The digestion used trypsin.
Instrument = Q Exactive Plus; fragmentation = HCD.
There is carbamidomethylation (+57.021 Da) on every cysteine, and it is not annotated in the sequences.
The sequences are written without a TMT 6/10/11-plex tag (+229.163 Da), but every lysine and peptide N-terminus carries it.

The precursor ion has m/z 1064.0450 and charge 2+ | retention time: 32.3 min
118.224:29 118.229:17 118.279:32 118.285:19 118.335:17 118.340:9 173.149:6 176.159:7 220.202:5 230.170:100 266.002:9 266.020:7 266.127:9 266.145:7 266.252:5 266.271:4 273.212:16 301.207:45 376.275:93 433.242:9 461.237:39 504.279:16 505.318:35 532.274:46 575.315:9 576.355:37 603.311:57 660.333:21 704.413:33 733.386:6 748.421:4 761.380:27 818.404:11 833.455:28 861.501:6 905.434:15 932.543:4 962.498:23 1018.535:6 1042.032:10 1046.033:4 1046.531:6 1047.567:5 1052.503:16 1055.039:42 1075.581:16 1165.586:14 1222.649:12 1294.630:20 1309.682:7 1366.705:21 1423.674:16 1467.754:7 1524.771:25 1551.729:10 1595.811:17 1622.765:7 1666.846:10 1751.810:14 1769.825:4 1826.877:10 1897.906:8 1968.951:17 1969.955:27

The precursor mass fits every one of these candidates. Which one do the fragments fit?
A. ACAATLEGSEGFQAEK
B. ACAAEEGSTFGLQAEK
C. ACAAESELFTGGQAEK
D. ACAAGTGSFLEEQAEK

The peptide is ACAAGTGSFLEEQAEK (D).

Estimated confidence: 0.99
Marked peaks: cleaved tag 230.170; a1 273.212; b1 301.207; y1 376.275; a2 433.242; b2 461.237; a3 504.279; y2 505.318; b3 532.274; a4 575.315; y3 576.355; b4 603.311; b5 660.333; y4 704.413; a6 733.386; b6 761.380; b7 818.404; y5 833.455; b8 905.434; y6 962.498; b9 1052.503; p-H2O^2 1055.039; y7 1075.581; b10 1165.586; y8 1222.649; b11 1294.630; y9 1309.682; y10 1366.705; b12 1423.674; y11 1467.754; y12 1524.771; b13 1551.729; y13 1595.811; b14 1622.765; y14 1666.846; b15 1751.810; y15 1826.877